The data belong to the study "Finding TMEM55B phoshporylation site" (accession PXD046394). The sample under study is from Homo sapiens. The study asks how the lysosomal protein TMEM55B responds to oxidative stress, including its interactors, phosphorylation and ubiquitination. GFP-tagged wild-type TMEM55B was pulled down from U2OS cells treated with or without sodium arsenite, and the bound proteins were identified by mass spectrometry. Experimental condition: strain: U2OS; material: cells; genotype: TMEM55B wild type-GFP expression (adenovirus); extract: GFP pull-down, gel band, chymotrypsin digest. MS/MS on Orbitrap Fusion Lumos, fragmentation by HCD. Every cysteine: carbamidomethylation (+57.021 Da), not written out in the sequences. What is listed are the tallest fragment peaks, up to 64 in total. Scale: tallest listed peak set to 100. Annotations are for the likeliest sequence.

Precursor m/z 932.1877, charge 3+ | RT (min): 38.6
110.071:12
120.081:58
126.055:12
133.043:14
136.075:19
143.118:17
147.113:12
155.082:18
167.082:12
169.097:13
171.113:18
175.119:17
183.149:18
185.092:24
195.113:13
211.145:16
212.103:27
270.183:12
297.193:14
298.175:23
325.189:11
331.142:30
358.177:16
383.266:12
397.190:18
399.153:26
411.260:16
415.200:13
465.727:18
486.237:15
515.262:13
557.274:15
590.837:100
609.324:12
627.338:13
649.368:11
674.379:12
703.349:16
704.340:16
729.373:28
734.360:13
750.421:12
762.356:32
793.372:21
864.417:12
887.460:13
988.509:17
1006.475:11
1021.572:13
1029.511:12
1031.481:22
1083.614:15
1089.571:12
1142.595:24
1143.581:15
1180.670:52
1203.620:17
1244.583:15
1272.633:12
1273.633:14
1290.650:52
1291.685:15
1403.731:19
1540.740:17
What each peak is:
m/z 143.118: a2
m/z 147.113: y1
m/z 171.113: b2
m/z 590.837: y14^2
m/z 674.379: y8
m/z 1021.572: b10
m/z 1083.614: y13
m/z 1180.670: y14
Shortlist: {"AVTPPMPLLTPATPGGLPPAAAVAAAAATAK": "60%"}
Further peaks fit a co-eluting peptide: AVCMLSNTTAIAEAWAR (2+, m/z 932.95): y1 175.119, b3 331.142, y6 703.349, y10 1089.571, y12 1290.650, y13 1403.731